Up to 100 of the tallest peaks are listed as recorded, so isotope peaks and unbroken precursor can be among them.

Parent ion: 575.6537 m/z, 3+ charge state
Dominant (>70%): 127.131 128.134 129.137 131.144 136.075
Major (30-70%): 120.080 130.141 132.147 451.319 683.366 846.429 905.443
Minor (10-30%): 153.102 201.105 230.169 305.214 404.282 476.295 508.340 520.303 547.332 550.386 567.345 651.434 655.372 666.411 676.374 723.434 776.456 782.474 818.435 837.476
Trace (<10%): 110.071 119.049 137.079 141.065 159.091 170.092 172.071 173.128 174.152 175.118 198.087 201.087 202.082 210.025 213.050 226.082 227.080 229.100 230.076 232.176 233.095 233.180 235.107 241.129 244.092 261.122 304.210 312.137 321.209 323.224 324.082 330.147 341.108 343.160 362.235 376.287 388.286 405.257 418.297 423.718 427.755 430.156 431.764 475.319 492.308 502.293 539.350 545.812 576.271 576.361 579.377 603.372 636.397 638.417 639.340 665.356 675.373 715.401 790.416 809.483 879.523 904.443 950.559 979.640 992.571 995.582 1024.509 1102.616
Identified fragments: y1 = 451.319, y2 = 550.386, y3 = 651.434, y4 = 782.474, y5 = 879.523, b1 = 362.235, b3 = 520.303, b4 = 683.366, b5 = 846.429, b3-H2O = 502.293, b4-H2O = 665.356, a3 = 492.308, a4 = 655.372, a5 = 818.435, PMT-H2O internal = 312.137, PMT internal = 330.147, immonium Y = 136.075, cleaved tag = 305.214, reporter ion = 127.131, reporter ion = 128.134, reporter ion = 129.137, reporter ion = 130.141, reporter ion = 131.144, reporter ion = 132.147, immonium Y isotope = 137.079
Candidate: [TMTpro]-GGTYYPMTVK[TMTpro]
Posterior probability: 99%
Competing matches: nothing close
Precursor mass error: -4.1 ppm
Explained intensity: 61%
Backbone bonds with an ion: 8 of 9

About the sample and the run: enzyme=trypsin. MS/MS acquired on Orbitrap Exploris 480. The software merged each recognised isotope cluster into one peak at charge 1.